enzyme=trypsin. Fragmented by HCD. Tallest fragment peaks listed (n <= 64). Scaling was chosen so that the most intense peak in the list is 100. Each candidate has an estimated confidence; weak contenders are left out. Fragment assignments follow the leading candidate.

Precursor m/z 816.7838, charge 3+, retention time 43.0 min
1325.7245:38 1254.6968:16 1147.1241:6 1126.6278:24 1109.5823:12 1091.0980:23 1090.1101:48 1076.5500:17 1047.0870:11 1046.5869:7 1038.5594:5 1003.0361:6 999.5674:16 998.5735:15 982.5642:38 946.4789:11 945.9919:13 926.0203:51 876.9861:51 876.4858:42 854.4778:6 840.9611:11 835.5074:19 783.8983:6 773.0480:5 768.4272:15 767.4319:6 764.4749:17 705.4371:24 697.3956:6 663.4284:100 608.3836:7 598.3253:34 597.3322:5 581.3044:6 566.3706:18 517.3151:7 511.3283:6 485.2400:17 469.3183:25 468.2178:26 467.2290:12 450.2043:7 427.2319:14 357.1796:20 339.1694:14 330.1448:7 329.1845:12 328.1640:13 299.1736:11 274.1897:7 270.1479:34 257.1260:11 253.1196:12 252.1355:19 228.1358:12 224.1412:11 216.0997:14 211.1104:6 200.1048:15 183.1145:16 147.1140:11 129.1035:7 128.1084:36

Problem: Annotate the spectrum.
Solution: 128.1084 [a1]; 129.1035 [y1-H2O]; 147.1140 [y1]; 200.1048 [int AQ]; 216.0997 [int SQ]; 228.1358 [int QV]; 252.1355 [b2-H2O]; 253.1196 [b2-NH3]; 257.1260 [int QQ]; 270.1479 [b2]; 299.1736 [int VAQ]; 328.1640 [int AQQ]; 329.1845 [a3]; 330.1448 [int NSQ]; 339.1694 [b3-H2O]; 357.1796 [b3]; 427.2319 [int VAQQ]; 467.2290 [b4-H2O]; 468.2178 [b4-NH3]; 469.3183 [y4]; 485.2400 [b4]; 517.3151 [int PPPPK]; 566.3706 [y5]; 581.3044 [b5-NH3]; 598.3253 [b5]; 663.4284 [y6]; 697.3956 [b6]; 764.4749 [y7]; 768.4272 [b7]; 835.5074 [y8]; 840.9611 [y15++]; 876.4858 [y16++]; 876.9861 [y16++ isotope]; 926.0203 [y17++]; 982.5642 [y18++]; 998.5735 [y9]; 1046.5869 [y19++]; 1047.0870 [y19++ isotope]; 1090.1101 [y20++]; 1126.6278 [y10]; 1147.1241 [y21++]; 1254.6968 [y11]; 1325.7245 [y12]

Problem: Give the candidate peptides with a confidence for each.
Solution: [Acetyl]-INSQLVAQQVAQQYATPPPPKK 99%

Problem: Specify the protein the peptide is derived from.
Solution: RING1 and YY1-binding protein (RYBP, Q8N488), residues 57 to 78.

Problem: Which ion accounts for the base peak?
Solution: Peak m/z 663.4284 -> y6: the last 6 residues (PPPPKK), charge 1+.